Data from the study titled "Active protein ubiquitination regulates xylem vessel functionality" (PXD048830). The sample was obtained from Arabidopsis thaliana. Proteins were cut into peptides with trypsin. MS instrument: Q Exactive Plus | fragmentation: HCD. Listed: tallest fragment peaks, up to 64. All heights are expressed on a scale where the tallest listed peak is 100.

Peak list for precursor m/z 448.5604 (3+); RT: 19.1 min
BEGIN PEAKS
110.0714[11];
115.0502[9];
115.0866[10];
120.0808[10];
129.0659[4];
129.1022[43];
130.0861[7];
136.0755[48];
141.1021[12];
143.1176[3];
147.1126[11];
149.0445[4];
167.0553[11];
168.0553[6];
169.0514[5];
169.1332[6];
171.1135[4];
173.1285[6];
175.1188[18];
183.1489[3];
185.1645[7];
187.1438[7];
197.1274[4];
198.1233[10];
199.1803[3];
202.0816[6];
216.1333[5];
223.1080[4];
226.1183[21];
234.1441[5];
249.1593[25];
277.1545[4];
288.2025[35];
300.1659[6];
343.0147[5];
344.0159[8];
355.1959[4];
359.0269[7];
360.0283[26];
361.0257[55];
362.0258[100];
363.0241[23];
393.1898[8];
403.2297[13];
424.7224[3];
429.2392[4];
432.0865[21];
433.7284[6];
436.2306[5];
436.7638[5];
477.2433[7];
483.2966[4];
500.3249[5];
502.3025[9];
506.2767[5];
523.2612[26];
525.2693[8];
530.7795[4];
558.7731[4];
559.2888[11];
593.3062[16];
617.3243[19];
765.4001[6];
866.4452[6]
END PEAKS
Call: LYSNTK[+114.0429]SNFR [0.99]
Chemical formula: C58H90N18O19
Theoretical neutral mass: 1342.6630 Da
Cleavages seen: 6 of 9
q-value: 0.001
Measured neutral mass: 1342.659 Da
Fragment ions: 120.0808 (imm. F), 136.0755 (imm. Y), 175.1188 (y(1)), 249.1593 (a(2)), 277.1545 (b(2)), 424.7224 (y(6)-H2O++), 433.7284 (y(6)++), 436.2306 (y(3)), 523.2612 (y(4)), 765.4001 (y(5)), 866.4452 (y(6))